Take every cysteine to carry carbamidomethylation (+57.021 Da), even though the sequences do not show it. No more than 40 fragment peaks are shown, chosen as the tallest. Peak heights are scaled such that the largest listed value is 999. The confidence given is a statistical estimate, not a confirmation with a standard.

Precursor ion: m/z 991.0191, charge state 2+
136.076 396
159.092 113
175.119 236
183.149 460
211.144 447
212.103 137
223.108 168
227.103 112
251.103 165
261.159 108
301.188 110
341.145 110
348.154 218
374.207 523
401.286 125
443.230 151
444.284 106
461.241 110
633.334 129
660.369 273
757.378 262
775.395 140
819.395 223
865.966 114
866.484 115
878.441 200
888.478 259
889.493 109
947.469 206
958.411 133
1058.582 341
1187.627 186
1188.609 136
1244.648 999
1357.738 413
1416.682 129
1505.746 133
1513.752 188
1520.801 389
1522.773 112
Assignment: SYPIYIGEGILDSGDLLR (prob. 0.99)
Monoisotopic mass: 1980.0204 Da; Explained intensity: 71%; Cleavages seen: 12 of 17; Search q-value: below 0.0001; Protein: 3-dehydroquinate synthase, chloroplastic (Esi_0013_0196, D8LEE6); Position in protein: 90-107; Organism: Ectocarpus siliculosus; Measured neutral mass: 1980.024 Da; Order not fixed by the main ion series: S1-Y2, G9-I10, S13-D15
Peak assignments: 136.076 Imm-Y; 175.119 y1; 183.149 int. PI-CO; 211.144 int. PI; 223.108 a2; 251.103 b2; 348.154 b3; 374.207 int. YPI; 401.286 y3; 443.230 b4-H2O; 461.241 b4; 660.369 y6; 757.378 y7-H2O; 775.395 y7; 865.966 y16^2; 888.478 y8; 1058.582 y10; 1187.627 y11; 1244.648 y12; 1357.738 y13; 1520.801 y14

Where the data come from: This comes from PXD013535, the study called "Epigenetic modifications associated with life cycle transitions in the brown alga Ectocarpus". The biological source of the sample is Ectocarpus siliculosus. Sample conditions: strain: Ec32; material: histones from isolated nuclei; extract: acid-extracted histones, SDS-PAGE gel band, protease digest. Digestion protease: trypsin. Setup: Q Exactive HF-X, HCD.